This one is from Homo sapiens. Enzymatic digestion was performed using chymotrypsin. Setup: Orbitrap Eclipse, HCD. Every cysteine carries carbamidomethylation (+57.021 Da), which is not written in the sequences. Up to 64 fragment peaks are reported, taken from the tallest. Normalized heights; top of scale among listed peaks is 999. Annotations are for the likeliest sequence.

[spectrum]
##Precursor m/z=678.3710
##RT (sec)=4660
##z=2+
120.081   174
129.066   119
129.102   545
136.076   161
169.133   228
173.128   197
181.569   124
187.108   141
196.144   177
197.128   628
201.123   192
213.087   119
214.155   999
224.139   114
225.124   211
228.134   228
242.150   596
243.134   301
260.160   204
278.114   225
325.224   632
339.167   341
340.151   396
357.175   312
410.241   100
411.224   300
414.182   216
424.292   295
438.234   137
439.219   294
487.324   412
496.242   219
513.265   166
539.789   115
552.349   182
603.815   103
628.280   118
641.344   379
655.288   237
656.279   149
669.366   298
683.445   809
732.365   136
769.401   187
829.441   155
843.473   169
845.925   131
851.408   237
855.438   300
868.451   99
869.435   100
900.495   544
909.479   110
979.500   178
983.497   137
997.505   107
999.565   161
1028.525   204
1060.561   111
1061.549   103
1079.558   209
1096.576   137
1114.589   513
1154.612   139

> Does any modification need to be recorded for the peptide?
No modification to report.

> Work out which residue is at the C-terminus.
The residue is leucine or isoleucine (L/I).

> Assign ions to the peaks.
a2 at 214.155, y6 at 683.445, internal PVK at 325.224, internal PV at 197.128, b2 at 242.150, y8 at 900.495, y10 at 1114.589, y4 at 487.324, b3-17 at 340.151, b3-18 at 339.167, b3 at 357.175, y2-17 at 243.134, precursor-18^2+ at 669.366, internal PVKV at 424.292, b4-17 at 439.219, b8-18 at 851.408, b6-18 at 655.288, internal PV-28 at 169.133, internal VQ at 228.134, b5-17 at 496.242, internal VGCP at 414.182, b2-17 at 225.124, b10-17 at 1079.558, y2 at 260.160, internal PVKVQ at 552.349, b9-18 at 979.500, y7 at 843.473, b5 at 513.265, y9 at 999.565, b4-18 at 438.234, b10 at 1096.576, b10-18^2+ at 539.789, b2-18 at 224.139, b9 at 997.505, b11-18^2+ at 603.815

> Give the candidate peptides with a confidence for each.
QIDVGCPVKVQL
Estimated confidence: 99%

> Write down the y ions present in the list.
y2, y4, y6, y7, y8, y9 and y10.